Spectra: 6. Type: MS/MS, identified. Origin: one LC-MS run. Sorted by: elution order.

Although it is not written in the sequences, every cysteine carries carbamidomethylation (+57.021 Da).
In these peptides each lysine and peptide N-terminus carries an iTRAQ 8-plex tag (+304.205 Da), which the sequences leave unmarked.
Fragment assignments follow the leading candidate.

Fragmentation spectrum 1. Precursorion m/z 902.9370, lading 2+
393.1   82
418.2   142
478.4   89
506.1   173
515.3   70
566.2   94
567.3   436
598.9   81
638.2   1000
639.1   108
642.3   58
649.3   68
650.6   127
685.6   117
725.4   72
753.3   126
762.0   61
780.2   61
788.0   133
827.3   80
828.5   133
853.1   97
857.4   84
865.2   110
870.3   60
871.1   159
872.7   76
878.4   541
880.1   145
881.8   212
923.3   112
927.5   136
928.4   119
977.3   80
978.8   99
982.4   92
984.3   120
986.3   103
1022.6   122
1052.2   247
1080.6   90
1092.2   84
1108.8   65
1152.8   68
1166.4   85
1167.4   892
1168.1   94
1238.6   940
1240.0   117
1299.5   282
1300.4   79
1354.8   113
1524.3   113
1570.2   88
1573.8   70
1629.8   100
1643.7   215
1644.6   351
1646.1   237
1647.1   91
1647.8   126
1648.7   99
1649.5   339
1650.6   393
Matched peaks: {"418.2": "y(4)", "638.2": "y(6) +YG", "923.3": "y(9) +GLD", "1238.6": "y(12) +GEE", "567.3": "b(2) +FD", "1167.4": "b(8)", "725.4": "a(4)", "753.3": "y(7) or b(4)", "1052.2": "y(10) or b(7)", "639.1": "y(6) M+1"}
Proposed peptide: FDGEEGLDYGGVSR, probability 90%
Protein match: E3 ubiquitin-protein ligase RSP5 (RSP5, P39940)

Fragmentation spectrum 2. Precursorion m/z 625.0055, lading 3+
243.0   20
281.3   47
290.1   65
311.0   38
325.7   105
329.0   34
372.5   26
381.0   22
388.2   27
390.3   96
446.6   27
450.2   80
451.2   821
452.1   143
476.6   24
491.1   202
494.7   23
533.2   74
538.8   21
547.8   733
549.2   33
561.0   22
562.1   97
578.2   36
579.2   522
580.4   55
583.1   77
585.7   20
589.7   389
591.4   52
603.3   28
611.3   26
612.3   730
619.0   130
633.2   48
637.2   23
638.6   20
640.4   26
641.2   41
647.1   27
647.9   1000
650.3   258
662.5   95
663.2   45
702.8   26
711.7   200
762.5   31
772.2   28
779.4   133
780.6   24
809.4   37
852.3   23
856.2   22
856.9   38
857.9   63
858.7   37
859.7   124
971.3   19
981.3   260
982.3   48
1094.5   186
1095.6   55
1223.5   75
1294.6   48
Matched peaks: {"451.2": "y(1) +K", "579.2": "y(2) +Q", "290.1": "y(2)^2", "650.3": "y(3) +A", "325.7": "y(3)^2", "779.4": "y(4) +E", "390.3": "y(4)^2", "446.6": "y(5)^2 +I", "583.1": "b(2) +FM", "640.4": "b(3) +G", "852.3": "b(5) +PD", "981.3": "b(6) +E", "491.1": "b(6)^2", "1094.5": "b(7) +I", "547.8": "b(7)^2", "1223.5": "b(8) +E", "612.3": "b(8)^2", "1294.6": "b(9) +A", "647.9": "b(9)^2", "562.1": "y(2)-17", "538.8": "b(7)-18^2", "711.7": "b(10)^2 or y(10)^2", "619.0": "precursor-18^3", "580.4": "y(2) M+1", "982.3": "b(6) M+1", "1095.6": "b(7) M+1"}
Proposed peptide: FMGPDEIEAQK, probability 99%
Protein match: Nucleolar protein 4 (NOP4, P37838)

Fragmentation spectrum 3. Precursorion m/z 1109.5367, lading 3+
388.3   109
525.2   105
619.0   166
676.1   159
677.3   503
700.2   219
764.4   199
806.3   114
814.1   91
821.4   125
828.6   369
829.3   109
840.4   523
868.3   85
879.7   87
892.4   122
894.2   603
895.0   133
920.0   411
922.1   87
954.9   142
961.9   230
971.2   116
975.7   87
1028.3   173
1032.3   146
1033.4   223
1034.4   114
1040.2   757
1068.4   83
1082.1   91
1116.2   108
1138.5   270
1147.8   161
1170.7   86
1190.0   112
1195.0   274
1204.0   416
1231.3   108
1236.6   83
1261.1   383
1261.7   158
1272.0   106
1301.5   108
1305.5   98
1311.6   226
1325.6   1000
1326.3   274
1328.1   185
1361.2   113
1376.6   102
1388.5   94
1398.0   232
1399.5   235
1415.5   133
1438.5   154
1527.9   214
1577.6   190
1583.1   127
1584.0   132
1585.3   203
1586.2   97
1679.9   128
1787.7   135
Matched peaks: {"677.3": "y(3) +PEK", "806.3": "y(4) +E", "1033.4": "y(6) +IN", "1376.6": "y(9) +QQS", "1301.5": "y(18)^2", "868.3": "y(18)^3", "525.2": "b(2) +GY", "840.4": "b(5) +VTD", "1236.6": "b(8) +MQH", "619.0": "b(8)^2", "1399.5": "b(9) +Y", "700.2": "b(9)^2", "764.4": "b(10)^2 +Q", "828.6": "b(11)^2 +E", "1787.7": "b(12) +M", "894.2": "b(12)^2", "975.7": "b(13)^2 +Y", "1040.2": "b(14)^2 +Q", "1147.8": "b(16)^2 +QS", "1204.0": "b(17)^2 +I", "1261.1": "b(18)^2 +N", "1325.6": "b(19)^2 +E", "1438.5": "b(21)^2 +PE", "1138.5": "b(16)-18^2", "1195.0": "b(17)-18^2", "1034.4": "y(6) M+1"}
Proposed peptide: GYVTDMQHYQEMYQQSINEPEK, probability 99%
Protein match: Acetyl-coenzyme A synthetase 2 (ACS2, P52910)

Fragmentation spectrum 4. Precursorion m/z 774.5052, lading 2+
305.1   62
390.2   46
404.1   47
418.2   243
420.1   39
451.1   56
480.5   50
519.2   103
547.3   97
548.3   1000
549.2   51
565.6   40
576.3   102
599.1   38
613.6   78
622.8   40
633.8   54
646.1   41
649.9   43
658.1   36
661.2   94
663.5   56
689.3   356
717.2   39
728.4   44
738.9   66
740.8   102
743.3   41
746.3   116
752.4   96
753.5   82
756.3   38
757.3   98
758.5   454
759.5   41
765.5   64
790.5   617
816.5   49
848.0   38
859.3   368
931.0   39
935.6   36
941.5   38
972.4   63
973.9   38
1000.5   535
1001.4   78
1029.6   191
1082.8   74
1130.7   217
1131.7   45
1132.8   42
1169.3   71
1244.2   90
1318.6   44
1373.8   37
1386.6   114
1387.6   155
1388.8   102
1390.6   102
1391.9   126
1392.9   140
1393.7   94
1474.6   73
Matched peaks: {"451.1": "y(1) +K", "661.2": "y(3) +LP", "758.5": "y(4) +P", "859.3": "y(5) +T", "1029.6": "y(7) +GI", "1130.7": "y(8) +T", "418.2": "b(1) +L", "519.2": "b(2) +T", "576.3": "b(3) +G", "689.3": "b(4) +I", "790.5": "b(5) +T", "1000.5": "b(7) +PL", "390.2": "a(1)", "548.3": "y(2) or a(3)", "765.5": "precursor-18^2", "759.5": "y(4) M+1", "1001.4": "b(7) M+1", "1131.7": "y(8) M+1"}
Proposed peptide: LTGITPLPK, probability 99%
Protein match: Iron-sulfur cluster biogenesis chaperone, mitochondrial (SSQ1, Q05931)

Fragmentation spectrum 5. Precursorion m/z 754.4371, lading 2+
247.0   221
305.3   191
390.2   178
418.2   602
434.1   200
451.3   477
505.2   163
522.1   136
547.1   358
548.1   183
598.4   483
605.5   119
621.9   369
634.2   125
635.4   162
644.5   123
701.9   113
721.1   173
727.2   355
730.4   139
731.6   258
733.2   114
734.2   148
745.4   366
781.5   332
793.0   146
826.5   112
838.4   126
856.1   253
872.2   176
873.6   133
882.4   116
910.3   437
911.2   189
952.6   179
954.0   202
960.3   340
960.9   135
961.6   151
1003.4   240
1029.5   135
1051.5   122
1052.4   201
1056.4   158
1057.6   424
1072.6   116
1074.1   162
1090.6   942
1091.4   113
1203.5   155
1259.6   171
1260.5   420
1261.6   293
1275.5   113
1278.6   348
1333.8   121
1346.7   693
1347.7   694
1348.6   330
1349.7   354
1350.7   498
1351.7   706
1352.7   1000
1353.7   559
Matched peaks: {"451.3": "y(1) +K", "598.4": "y(2) +F", "727.2": "y(3) +E", "1003.4": "y(5) +FE", "1090.6": "y(6) +S", "418.2": "b(1) +L", "505.2": "b(2) +S", "781.5": "b(4) +FE", "910.3": "b(5) +E", "1057.6": "b(6) +F", "838.4": "y(4)-18", "634.2": "b(3)-18", "390.2": "a(1)", "1029.5": "a(6)", "745.4": "precursor-18^2", "911.2": "b(5) M+1", "1091.4": "y(6) M+1"}
Proposed peptide: LSFEEFK, probability 99%
Protein match: Calcineurin subunit B (CNB1, P25296)

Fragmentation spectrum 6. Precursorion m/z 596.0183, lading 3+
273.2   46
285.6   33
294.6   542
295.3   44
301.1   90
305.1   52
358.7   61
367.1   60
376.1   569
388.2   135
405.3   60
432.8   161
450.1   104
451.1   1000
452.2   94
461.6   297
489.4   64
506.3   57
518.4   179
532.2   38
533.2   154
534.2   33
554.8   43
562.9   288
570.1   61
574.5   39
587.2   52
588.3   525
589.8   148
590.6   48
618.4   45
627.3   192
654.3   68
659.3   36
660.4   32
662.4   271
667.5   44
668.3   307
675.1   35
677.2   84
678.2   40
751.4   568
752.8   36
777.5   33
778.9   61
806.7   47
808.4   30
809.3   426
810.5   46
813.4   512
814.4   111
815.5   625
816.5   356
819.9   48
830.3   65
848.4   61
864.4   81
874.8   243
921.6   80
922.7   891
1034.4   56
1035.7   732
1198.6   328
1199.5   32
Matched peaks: {"451.1": "y(1) +K", "588.3": "y(2) +H", "294.6": "y(2)^2", "751.4": "y(3) +Y", "864.4": "y(4) +I", "432.8": "y(4)^2", "489.4": "y(5)^2 +L", "562.9": "y(6)^2 +F", "627.3": "y(7)^2 +E", "533.2": "b(2) +LD", "662.4": "b(3) +E", "809.3": "b(4) +F", "405.3": "b(4)^2", "461.6": "b(5)^2 +L", "1035.7": "b(6) +I", "518.4": "b(6)^2", "1198.6": "b(7) +Y", "668.3": "b(8)^2 +H", "452.2": "y(1) M+1", "534.2": "b(2) M+1", "810.5": "b(4) M+1", "1199.5": "b(7) M+1"}
Proposed peptide: LDEFLIYHK, probability 99%
Protein match: Small ribosomal subunit protein mS27 (MRP13, P12686)

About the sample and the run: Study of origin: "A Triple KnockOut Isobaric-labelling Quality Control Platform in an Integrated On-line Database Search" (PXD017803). Sample species: Saccharomyces cerevisiae. The enzyme used for digestion was trypsin. Note that fragmentation was by CID. MS2 resolution: low (0.5 m/z tolerance).